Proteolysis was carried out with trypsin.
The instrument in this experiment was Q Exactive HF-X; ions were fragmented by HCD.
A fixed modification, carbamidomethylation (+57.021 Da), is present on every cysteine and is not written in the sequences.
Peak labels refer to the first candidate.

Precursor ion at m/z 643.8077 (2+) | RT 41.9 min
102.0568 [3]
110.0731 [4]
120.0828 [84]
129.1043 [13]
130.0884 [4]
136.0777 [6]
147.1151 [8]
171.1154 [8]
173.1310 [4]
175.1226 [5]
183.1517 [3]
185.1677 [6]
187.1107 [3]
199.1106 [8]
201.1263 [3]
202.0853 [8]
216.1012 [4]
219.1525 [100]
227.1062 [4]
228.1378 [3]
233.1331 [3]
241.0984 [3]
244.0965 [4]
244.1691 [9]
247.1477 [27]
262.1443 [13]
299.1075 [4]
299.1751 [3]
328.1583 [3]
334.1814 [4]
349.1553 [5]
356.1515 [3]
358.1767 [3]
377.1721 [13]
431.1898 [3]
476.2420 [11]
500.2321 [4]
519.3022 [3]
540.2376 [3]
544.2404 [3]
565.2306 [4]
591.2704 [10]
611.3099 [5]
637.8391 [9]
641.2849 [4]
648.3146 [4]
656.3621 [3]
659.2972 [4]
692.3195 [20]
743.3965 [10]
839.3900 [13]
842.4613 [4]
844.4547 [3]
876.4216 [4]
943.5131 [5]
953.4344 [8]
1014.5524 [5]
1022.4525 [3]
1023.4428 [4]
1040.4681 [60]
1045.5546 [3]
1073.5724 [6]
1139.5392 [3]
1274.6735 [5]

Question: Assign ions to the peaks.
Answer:
- 147.12: y1 +K
- 262.14: y2 +D
- 377.17: y3 +D
- 476.24: y4 +V
- 591.27: y5 +D
- 692.32: y6 +T
- 839.39: y7 +F
- 953.43: y8 +N
- 1040.47: y9 +S
- 1139.54: y10 +V
- 247.15: b2 +FV
- 334.18: b3 +S
- 129.10: y1-H2O
- 130.09: y1-NH3
- 1022.45: y9-H2O
- 1023.44: y9-NH3
- 219.15: a2
- 187.11: internal VS
- 202.09: internal SN
- 349.16: internal SNF
- 120.08: immonium F

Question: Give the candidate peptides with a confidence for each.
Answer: FVSNFTDVDDK
Match confidence: 0.99

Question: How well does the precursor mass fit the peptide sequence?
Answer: A theoretical m/z of 643.7986 puts the error at +14.1 ppm.

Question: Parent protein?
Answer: Cysteine--tRNA ligase (cysS, A0A2R7ZQV7, Carnobacterium divergens), residues 63 to 73; the same sequence is also encoded elsewhere (other genes: 2).

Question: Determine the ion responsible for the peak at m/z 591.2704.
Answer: Ion y5 is the peak at m/z 591.2704: the last 5 residues (DVDDK), charge 1+.